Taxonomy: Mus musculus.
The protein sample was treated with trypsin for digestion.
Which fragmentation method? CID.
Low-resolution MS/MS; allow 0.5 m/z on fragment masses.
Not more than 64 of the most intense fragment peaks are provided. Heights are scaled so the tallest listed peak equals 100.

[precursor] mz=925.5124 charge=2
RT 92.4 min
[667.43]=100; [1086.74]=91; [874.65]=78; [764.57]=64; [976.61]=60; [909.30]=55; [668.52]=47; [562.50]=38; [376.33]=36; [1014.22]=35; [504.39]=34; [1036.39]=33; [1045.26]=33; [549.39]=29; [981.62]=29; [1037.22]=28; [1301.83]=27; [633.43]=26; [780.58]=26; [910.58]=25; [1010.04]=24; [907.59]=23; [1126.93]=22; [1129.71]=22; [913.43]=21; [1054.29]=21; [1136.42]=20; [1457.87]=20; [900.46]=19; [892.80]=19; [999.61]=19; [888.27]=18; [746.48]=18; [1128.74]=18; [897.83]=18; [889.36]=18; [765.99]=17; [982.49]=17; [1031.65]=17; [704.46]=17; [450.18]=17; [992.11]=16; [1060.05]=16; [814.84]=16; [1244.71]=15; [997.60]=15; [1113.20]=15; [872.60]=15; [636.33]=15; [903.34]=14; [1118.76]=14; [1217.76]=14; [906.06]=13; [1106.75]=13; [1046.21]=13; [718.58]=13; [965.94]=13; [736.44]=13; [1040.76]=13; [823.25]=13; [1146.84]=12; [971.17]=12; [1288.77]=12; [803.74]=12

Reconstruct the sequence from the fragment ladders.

The precursor m/z of 925.5124 at charge 2+ translates to a neutral mass of 1849.010 Da.

y ions, from the C-terminus, starting at water plus a proton (19.018):
y1 376.33: +357.31 = K(+229.16)
y2 562.50: +186.17 = W
y3 633.43: +70.93 = A
y4 704.46: +71.03 = A
y5 803.74: +99.28 = V
y6 874.65: +70.91 = A
y8 1086.74: +212.09 = maybe D + P, or L/I + V; order not shown
y10 1301.83: +215.09 = maybe N + T, or Q + S; order not shown
y 1457.87: +156.04 = maybe R, or G + V; order not shown
Last y ion to whole peptide (MH+): 392.15 = Y with the terminal +229.16

b series from the N-terminal end, starting value H+ (1.007):
b 549.39: +548.38 = maybe R + Y, after taking off the terminal +229.16; order not shown
b 636.33: +86.94 = S
b 764.57: +128.24 = Q
b 976.61: +212.04 = maybe D + P, or L/I + V; order not shown
b 1146.84: +170.23 = maybe A + V, or G + L/I; order not shown
b 1217.76: +70.92 = A
b 1288.77: +71.01 = A
The gap from the last b ion to the whole peptide (MH+, less water) is 543.24, which corresponds to maybe K(+229.16) + W; order not shown

Result: [+229.1629]-Y[156.04]SQ[212.04]AVAAWK[+229.1629], incomplete where a mass is shown.

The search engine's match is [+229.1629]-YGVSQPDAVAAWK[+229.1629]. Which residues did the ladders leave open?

- GV: calculated 156.090, observed 156.04
- PD: calculated 212.080, observed 212.04
Peptide mass: 1849.014 Da (calculated).

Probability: 99%
Peak assignments: 376.33: y1; 549.39: b3; 562.50: y2; 633.43: y3; 636.33: b4; 704.46: y4; 736.44: a5; 746.48: b5-H2O; 764.57: b5; 803.74: y5; 874.65: y6; 976.61: b7; 1086.74: y8; 1118.76: a9; 1128.74: b9-H2O; 1129.71: b9-NH3; 1146.84: b9; 1217.76: b10; 1288.77: b11; 1301.83: y10; 1457.87: y12